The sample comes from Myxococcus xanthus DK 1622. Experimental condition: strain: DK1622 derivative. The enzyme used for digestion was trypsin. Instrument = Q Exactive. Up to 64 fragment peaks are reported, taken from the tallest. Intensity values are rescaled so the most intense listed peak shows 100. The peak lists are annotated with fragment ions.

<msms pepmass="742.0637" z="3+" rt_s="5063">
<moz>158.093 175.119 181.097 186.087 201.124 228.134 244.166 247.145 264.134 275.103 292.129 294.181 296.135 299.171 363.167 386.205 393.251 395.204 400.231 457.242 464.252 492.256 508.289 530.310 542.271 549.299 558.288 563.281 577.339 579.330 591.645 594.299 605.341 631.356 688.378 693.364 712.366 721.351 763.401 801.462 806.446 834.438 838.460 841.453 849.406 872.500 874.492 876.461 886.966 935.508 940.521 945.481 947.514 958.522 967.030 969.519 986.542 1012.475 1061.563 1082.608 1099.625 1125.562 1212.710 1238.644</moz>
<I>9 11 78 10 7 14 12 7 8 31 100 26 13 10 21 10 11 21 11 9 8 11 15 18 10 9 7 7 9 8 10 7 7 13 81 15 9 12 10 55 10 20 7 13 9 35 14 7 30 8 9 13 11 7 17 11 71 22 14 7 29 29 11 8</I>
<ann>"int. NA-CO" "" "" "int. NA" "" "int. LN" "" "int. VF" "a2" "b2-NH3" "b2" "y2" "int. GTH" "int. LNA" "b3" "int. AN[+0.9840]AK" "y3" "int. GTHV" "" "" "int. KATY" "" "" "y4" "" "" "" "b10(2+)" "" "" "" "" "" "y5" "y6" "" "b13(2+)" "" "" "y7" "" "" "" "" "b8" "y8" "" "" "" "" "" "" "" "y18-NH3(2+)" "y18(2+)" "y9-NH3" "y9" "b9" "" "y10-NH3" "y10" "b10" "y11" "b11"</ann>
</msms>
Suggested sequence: YQAN[+0.9840]AKATYLLNALGTHVFK
Estimated confidence: toss-up, 60%
Neutral mass: 2223.169 Da